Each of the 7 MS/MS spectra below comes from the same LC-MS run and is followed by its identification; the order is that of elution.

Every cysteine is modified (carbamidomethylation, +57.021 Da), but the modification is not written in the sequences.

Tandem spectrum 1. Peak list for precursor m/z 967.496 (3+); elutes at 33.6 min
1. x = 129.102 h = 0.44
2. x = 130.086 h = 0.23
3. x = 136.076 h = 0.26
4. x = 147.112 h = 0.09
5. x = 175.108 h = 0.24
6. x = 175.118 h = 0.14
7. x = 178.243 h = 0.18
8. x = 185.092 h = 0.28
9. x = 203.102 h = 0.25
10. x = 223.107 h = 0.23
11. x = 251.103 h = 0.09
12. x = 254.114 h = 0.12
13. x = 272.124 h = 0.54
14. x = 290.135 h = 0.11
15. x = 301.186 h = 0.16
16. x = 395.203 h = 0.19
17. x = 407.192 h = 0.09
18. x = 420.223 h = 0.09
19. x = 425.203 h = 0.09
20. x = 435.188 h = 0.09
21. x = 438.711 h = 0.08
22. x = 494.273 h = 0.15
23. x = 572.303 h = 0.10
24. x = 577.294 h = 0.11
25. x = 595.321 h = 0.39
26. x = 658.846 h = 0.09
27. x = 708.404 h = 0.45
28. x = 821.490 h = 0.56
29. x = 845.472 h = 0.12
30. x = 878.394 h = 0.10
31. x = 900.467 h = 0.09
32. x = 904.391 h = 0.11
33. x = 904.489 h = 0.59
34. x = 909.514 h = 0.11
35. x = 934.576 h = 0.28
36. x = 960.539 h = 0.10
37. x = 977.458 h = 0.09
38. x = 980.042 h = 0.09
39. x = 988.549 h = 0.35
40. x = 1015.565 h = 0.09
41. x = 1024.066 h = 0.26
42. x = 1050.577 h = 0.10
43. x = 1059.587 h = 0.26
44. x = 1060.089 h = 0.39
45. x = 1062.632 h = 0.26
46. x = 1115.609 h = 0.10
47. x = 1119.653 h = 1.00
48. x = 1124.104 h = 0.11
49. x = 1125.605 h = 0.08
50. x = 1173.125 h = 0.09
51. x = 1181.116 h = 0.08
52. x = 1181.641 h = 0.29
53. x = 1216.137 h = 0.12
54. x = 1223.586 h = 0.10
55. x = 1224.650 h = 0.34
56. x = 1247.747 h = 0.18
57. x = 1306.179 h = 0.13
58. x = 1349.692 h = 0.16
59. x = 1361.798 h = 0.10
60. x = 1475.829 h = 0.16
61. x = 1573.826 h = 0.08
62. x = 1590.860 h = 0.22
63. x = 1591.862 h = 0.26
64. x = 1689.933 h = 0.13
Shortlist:
1. TTSYSNEAAGTKVDNNKGQILLTVGYR (prob. 0.99)
Peak assignments: y1 at 175.118; y3 at 395.203; y4 at 494.273; y5 at 595.321; y6 at 708.404; y7 at 821.490; y8 at 934.576; y9 at 1062.632; y10 at 1119.653; y11 at 1247.747; y12 at 1361.798; y13 at 1475.829; y14 at 1590.860; y15 at 1689.933; y15++ at 845.472; y16++ at 909.514; y18++ at 988.549; y19++ at 1024.066; y20++ at 1059.587; y21++ at 1124.104; y22++ at 1181.116; y23++ at 1224.650; y24++ at 1306.179; y25++ at 1349.692; b2 at 203.102; b3 at 290.135; y14-NH3 at 1573.826; y18-NH3++ at 980.042; y19-NH3++ at 1015.565; y20-H2O++ at 1050.577; y21-NH3++ at 1115.609; y23-NH3++ at 1216.137; b2-H2O at 185.092; b3-H2O at 272.124; b4-H2O at 435.188; a2 at 175.108; internal-SY-CO at 223.107; internal-SY at 251.103; Imm-Y at 136.076; y20++ isotope at 1060.089; y14 isotope at 1591.862

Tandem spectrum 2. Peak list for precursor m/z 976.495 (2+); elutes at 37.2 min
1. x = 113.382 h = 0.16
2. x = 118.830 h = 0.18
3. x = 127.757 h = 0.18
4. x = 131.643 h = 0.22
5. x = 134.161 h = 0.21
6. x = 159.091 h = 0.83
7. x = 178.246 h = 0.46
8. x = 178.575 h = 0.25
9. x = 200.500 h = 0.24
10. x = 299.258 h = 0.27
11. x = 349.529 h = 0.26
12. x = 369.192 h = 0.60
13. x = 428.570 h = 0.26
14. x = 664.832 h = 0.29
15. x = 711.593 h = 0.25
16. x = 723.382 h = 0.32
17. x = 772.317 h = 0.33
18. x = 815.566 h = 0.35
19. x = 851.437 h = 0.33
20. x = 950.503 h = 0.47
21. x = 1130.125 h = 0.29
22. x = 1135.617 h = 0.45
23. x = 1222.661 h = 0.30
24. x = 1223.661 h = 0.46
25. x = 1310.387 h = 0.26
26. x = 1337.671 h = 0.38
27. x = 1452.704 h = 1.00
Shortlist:
1. VTWIDDSGKVQTNLGYR (prob. 0.90)
Peak assignments: y6 at 723.382; y7 at 851.437; y8 at 950.503; y10 at 1135.617; y11 at 1222.661; y12 at 1337.671; y13 at 1452.704; b3-H2O at 369.192; Imm-W at 159.091

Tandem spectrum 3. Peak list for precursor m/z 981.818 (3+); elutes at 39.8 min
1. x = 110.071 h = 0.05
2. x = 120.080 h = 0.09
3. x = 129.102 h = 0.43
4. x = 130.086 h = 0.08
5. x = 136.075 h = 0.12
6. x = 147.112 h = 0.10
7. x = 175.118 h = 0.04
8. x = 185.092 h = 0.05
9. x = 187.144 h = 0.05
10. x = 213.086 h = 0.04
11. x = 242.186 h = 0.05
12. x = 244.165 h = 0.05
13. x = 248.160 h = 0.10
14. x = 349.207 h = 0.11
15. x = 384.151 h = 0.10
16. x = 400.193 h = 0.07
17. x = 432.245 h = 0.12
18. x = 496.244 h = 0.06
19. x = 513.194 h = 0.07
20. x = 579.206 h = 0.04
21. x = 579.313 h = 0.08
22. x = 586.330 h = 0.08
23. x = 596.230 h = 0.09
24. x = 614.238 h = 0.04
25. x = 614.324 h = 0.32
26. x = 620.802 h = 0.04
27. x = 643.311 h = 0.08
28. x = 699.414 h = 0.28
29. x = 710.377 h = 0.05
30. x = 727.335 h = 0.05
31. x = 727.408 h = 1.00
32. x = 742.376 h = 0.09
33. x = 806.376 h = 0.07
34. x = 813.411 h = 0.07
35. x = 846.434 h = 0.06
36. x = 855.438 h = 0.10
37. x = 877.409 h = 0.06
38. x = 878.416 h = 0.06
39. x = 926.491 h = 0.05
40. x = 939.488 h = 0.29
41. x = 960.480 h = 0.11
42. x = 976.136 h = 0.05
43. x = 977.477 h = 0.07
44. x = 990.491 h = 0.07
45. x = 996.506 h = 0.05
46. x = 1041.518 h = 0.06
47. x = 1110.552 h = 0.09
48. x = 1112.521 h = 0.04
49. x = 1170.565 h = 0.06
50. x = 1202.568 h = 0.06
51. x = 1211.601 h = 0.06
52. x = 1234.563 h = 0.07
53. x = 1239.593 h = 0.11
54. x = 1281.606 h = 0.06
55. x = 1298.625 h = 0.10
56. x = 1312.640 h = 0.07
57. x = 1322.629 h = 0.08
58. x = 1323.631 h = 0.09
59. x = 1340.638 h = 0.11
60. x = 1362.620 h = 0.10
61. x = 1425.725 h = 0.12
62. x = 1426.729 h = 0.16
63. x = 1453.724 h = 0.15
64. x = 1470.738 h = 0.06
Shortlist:
1. RNETIIPDGNETLKQEDLAYFM[+15.9949]TTK (prob. 0.99)
Peak assignments: y1 at 147.112; y2 at 248.160; y3 at 349.207; y4 at 496.244; y5 at 643.311; y6 at 806.376; y7 at 877.409; y8 at 990.491; y10 at 1234.563; y11 at 1362.620; b3 at 400.193; b5 at 614.324; b6 at 727.408; b8 at 939.488; b9 at 996.506; b10 at 1110.552; b11 at 1239.593; b12 at 1340.638; b13 at 1453.724; b15++ at 855.438; b17++ at 977.477; y1-H2O at 129.102; y1-NH3 at 130.086; y4-CH4SO at 432.245; y5-CH4SO at 579.313; y6-CH4SO at 742.376; y7-CH4SO at 813.411; y8-CH4SO at 926.491; y9-CH4SO at 1041.518; y10-CH4SO at 1170.565; y11-CH4SO at 1298.625; b6-NH3 at 710.377; b12-H2O at 1322.629; b15-H2O++ at 846.434; a5 at 586.330; a6 at 699.414; a11 at 1211.601; a12 at 1312.640; a13 at 1425.725; precursor-CH4SO+++ at 960.480; precursor-NH3+++ at 976.136; internal-PD-CO at 185.092; internal-PD at 213.086; internal-LK at 242.186; internal-PDGN at 384.151; internal-PDGNE at 513.194; internal-PDGNET at 614.238; Imm-F at 120.080; Imm-Y at 136.075; b12-H2O isotope at 1323.631; a13 isotope at 1426.729

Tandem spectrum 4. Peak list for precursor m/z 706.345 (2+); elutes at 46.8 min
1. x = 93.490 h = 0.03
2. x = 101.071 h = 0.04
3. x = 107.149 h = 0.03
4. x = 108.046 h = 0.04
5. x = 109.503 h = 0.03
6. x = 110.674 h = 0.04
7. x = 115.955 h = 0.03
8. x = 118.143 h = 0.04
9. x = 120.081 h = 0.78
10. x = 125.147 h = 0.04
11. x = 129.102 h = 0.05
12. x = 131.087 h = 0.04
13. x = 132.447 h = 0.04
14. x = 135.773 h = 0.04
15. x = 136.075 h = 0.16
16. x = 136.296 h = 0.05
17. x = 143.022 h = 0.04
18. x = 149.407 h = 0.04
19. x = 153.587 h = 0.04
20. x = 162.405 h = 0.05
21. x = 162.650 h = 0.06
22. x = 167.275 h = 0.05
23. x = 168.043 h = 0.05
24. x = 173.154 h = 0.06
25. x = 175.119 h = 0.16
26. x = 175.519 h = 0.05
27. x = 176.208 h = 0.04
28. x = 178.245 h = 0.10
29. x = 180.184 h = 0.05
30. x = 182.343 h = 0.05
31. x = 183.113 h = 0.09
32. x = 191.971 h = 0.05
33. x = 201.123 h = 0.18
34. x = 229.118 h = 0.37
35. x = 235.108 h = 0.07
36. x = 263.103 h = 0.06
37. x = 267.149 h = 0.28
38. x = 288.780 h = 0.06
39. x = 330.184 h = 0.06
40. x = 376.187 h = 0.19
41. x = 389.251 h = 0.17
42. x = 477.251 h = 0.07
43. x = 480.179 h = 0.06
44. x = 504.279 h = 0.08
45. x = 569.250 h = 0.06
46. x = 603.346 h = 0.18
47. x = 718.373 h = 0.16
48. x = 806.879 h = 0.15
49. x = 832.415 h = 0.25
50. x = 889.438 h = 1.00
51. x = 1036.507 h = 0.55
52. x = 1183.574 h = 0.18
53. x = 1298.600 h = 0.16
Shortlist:
1. IDFFGNDVDTIR (prob. 0.99)
Peak assignments: y1 at 175.119; y3 at 389.251; y4 at 504.279; y5 at 603.346; y6 at 718.373; y7 at 832.415; y8 at 889.438; y9 at 1036.507; y10 at 1183.574; y11 at 1298.600; b2 at 229.118; b3 at 376.187; a2 at 201.123; internal-DF-CO at 235.108; internal-DF at 263.103; Imm-F at 120.081

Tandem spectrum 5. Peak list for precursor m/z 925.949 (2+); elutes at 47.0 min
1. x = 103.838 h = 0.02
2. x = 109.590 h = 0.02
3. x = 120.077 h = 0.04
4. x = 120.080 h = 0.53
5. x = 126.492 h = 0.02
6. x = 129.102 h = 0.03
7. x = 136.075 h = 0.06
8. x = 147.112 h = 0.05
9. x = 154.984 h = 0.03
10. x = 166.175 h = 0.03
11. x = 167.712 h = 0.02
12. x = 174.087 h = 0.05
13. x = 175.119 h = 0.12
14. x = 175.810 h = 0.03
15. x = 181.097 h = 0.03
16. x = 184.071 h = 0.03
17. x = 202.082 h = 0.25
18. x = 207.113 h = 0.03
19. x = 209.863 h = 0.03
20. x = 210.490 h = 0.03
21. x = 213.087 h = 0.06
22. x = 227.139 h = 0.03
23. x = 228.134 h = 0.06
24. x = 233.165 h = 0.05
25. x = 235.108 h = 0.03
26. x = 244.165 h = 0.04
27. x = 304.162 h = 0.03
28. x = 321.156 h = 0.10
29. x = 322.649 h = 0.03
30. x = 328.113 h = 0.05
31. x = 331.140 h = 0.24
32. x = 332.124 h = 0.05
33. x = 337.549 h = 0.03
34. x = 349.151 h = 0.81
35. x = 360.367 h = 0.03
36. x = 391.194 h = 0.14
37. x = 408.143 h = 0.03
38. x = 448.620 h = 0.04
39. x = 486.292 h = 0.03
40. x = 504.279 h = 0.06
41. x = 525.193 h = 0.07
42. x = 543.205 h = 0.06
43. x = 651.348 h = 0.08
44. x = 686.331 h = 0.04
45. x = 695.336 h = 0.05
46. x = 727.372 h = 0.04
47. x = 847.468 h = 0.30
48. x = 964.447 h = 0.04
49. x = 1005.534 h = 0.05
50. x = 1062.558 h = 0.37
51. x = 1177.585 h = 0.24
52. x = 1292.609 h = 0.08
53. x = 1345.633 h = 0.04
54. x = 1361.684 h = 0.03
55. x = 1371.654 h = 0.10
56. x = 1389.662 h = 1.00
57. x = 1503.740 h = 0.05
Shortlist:
1. NSFLPDDGGTPVFISER (prob. 0.99)
Peak assignments: y1 at 175.119; y2 at 304.162; y3 at 391.194; y4 at 504.279; y5 at 651.348; y7 at 847.468; y9 at 1005.534; y10 at 1062.558; y11 at 1177.585; y12 at 1292.609; y13 at 1389.662; y13++ at 695.336; b2 at 202.082; b3 at 349.151; y13-H2O at 1371.654; y13-H2O++ at 686.331; b2-H2O at 184.071; b3-H2O at 331.140; b3-NH3 at 332.124; a2 at 174.087; a3 at 321.156; internal-SF-CO at 207.113; internal-PD at 213.087; internal-SF at 235.108; internal-PDD at 328.113; internal-PDDGGT at 543.205; Imm-F at 120.080

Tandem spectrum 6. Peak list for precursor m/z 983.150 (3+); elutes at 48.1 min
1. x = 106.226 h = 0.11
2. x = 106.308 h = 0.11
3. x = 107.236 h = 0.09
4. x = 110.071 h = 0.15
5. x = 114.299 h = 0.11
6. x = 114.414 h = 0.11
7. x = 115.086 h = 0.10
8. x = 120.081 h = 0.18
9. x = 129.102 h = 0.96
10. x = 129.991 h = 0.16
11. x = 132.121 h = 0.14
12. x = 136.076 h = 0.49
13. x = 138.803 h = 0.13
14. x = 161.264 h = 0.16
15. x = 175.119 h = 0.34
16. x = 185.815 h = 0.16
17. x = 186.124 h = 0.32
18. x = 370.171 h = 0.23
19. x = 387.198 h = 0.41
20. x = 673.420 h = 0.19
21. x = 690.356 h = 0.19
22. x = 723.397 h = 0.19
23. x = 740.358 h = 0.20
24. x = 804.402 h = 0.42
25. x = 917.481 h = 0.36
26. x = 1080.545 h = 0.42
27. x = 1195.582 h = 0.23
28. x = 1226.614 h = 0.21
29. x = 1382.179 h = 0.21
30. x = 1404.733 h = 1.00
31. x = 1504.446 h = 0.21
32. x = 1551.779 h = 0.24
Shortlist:
1. GKGSLDAEFTM[+15.9949]DKFPLNYINGFVPDR (prob. 0.90)
Peak assignments: y1 at 175.119; y3 at 387.198; y6 at 690.356; y7 at 804.402; y8 at 917.481; y9 at 1080.545; y12 at 1404.733; y20++ at 1195.582; b2 at 186.124; y3-NH3 at 370.171; b8-H2O at 740.358; Imm-F at 120.081; Imm-Y at 136.076

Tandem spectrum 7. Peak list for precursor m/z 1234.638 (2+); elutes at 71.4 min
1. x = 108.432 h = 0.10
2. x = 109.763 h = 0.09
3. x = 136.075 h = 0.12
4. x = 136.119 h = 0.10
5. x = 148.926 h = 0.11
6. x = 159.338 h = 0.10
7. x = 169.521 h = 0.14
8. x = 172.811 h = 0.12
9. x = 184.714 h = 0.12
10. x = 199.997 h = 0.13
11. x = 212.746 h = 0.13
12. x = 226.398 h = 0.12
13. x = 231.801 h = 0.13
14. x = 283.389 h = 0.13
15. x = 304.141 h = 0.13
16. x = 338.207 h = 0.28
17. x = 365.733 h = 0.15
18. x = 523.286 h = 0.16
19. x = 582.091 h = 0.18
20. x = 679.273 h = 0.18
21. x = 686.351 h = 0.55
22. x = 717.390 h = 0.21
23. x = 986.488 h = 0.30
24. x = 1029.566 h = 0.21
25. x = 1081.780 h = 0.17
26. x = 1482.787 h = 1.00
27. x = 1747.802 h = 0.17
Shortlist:
1. [-17.0265]-QLLANYSNVPENLIQAIVESNR (prob. 0.90)
Peak assignments: y6 at 717.390; y9 at 1029.566; y13 at 1482.787; b3 at 338.207; b5 at 523.286; b6 at 686.351; b9 at 986.488; Imm-Y at 136.075

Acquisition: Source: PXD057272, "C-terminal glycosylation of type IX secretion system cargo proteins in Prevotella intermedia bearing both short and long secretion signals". The sample under study is from Prevotella intermedia ATCC 25611 = DSM 20706. Sample details: strain: ATCC 25611; medium: brain-heart infusion and tryptic soy broth with hemin, vitamin K and cysteine; time: 24 h growth. Protein digestion was performed with trypsin. Instrument used: Orbitrap Fusion Lumos.